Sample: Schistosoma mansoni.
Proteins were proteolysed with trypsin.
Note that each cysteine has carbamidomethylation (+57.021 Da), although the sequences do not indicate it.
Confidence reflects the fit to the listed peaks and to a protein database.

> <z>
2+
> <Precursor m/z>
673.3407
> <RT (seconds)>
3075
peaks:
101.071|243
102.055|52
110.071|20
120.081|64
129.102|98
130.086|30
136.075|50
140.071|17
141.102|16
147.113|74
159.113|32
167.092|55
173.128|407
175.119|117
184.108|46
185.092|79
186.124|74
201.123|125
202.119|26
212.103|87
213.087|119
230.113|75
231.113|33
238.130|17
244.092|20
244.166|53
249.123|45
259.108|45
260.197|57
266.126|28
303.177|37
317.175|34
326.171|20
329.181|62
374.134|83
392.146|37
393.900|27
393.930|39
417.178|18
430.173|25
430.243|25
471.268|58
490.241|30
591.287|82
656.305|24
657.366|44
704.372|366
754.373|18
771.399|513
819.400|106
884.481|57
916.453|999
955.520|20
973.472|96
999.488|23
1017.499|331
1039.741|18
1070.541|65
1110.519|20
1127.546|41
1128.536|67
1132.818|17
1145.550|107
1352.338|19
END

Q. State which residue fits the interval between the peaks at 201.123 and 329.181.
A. The peaks are 128.058 apart, matching glutamine (Q) with residue mass 128.059.

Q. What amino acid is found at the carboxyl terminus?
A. R (arginine).

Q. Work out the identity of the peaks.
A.
* 101.071 = Q immonium
* 102.055 = E immonium
* 173.128 = a2
* 175.119 = y1
* 185.092 = internal PD-28
* 201.123 = b2
* 202.119 = internal QT-28
* 212.103 = internal QT-18
* 213.087 = internal PD
* 230.113 = internal QT
* 326.171 = internal PDL
* 329.181 = b3
* 417.178 = internal TWE
* 490.241 = y3
* 591.287 = y4
* 704.372 = y5
* 819.400 = y6
* 916.453 = y7
* 999.488 = y8-18
* 1017.499 = y8
* 1127.546 = y9-18
* 1128.536 = y9-17
* 1145.550 = y9

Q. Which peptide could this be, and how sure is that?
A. SLQTPDLTWER (99%)
Likely also present: EFDALPIEEQR/2 at m/z 673.83, with y2 303.177, b3 392.146, y6 771.399, y7 884.481, y8 955.520, y9 1070.541